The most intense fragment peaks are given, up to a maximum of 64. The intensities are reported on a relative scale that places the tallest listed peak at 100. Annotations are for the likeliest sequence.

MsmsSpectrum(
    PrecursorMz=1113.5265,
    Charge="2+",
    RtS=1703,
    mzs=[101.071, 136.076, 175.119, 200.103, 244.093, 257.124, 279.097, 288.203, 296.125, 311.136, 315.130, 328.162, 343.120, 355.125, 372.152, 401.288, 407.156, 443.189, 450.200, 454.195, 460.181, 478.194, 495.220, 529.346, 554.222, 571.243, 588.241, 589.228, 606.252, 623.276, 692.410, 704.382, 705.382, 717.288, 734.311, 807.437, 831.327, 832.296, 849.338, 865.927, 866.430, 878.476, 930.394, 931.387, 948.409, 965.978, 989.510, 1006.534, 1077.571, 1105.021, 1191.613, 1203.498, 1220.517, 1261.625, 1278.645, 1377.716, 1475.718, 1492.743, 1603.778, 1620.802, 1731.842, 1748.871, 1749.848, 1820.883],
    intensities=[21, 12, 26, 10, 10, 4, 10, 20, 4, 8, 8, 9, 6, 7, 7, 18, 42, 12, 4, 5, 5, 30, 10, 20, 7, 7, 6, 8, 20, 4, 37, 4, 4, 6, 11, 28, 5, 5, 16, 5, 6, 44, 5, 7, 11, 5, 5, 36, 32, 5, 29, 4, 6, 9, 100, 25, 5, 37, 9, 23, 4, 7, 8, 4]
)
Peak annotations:
m/z 175.119: y1 +R
m/z 288.203: y2 +I
m/z 401.288: y3 +I
m/z 529.346: y4 +Q
m/z 692.410: y5 +Y
m/z 807.437: y6 +D
m/z 878.476: y7 +A
m/z 1006.534: y8 +Q
m/z 1077.571: y9 +A
m/z 1191.613: y10 +N
m/z 1278.645: y11 +S
m/z 1377.716: y12 +V
m/z 1492.743: y13 +D
m/z 1620.802: y14 +Q
m/z 1748.871: y15 +Q
m/z 279.097: b2 +YD
m/z 407.156: b3 +Q
m/z 478.194: b4 +A
m/z 606.252: b5 +Q
m/z 734.311: b6 +Q
m/z 849.338: b7 +D
m/z 948.409: b8 +V
m/z 1220.517: b11 +SNA
m/z 989.510: y8-NH3
m/z 1261.625: y11-NH3
m/z 1475.718: y13-NH3
m/z 1603.778: y14-NH3
m/z 1731.842: y15-NH3
m/z 865.927: y15-H2O^2+
m/z 460.181: b4-H2O
m/z 588.241: b5-H2O
m/z 589.228: b5-NH3
m/z 717.288: b6-NH3
m/z 831.327: b7-H2O
m/z 930.394: b8-H2O
m/z 931.387: b8-NH3
m/z 1203.498: b11-NH3
m/z 450.200: a4
m/z 1105.021: precursor-NH3^2+
m/z 200.103: int(QA)
m/z 244.093: int(DQ)
m/z 257.124: int(QQ)
m/z 315.130: int(DQA)
m/z 328.162: int(QAQ)
m/z 372.152: int(QQD)
m/z 443.189: int(DQAQ)
m/z 101.071: Q immonium
m/z 136.076: Y immonium
m/z 866.430: y15-H2O^2+ iso1
Best match: YDQAQQDVSNAQADYQIIR 99%
PTMs: none; Formula: C94H144N28O35; Monoisotopic mass: 2225.0349 Da; Error: +1.6 ppm; Bonds covered: 17 of 18; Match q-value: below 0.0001; Source protein: Efflux transporter, RND family, MFP subunit (Celly_1893, F0RCL9); Residues: 145-163; Protein's organism: Cellulophaga lytica

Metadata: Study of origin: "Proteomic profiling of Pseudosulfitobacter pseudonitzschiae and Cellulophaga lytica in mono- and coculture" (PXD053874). Species listed for the study: Cellulophaga lytica and Pseudosulfitobacter pseudonitzschiae. Experimental condition: material: cells from agar colonies; medium: RMAR agar (1.2% agar). Peptides were generated by digestion with trypsin. Fragmentation: HCD; instrument: Orbitrap Exploris 480.